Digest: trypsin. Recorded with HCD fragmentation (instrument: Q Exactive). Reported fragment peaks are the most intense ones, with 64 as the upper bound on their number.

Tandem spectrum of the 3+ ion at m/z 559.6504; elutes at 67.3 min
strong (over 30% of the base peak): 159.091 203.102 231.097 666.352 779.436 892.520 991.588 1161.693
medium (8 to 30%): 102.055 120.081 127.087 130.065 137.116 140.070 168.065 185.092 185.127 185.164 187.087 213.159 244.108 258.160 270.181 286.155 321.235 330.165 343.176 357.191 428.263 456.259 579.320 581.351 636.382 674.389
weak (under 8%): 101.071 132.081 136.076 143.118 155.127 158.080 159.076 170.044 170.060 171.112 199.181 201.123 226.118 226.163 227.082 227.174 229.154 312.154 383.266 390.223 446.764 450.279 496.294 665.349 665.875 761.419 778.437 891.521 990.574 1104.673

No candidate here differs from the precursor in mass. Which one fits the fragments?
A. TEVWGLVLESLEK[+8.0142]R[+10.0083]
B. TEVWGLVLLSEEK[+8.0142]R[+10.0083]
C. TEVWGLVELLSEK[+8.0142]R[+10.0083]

B, TEVWGLVLLSEEK[+8.0142]R[+10.0083]. Ion types: b and y; matched: 15 for A, 17 for B and 13 for C.

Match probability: 0.99
Identified fragments: 185.127 y1 +R[+10.0083], 321.235 y2 +K[+8.0142], 450.279 y3 +E, 579.320 y4 +E, 666.352 y5 +S, 779.436 y6 +L, 390.223 y6^2, 892.520 y7 +L, 446.764 y7^2, 991.588 y8 +V, 496.294 y8^2, 1104.673 y9 +L, 1161.693 y10 +G, 581.351 y10^2, 674.389 y11^2 +W, 231.097 b2 +TE, 330.165 b3 +V, 761.419 y6-18, 665.875 y11-17^2, 312.154 b3-18, 203.102 a2, 143.118 int GL-28, 171.112 int GL, 185.164 int LV-28, 199.181 int LL-28, 201.123 int LS, 213.159 int LV, 227.174 int LL, 244.108 int WG, 258.160 int VW-28, 270.181 int GLV, 286.155 int VW, 343.176 int VWG, 357.191 int WGL, 383.266 int GLVL, 456.259 int VWGL, 102.055 Imm-E, 159.091 Imm-W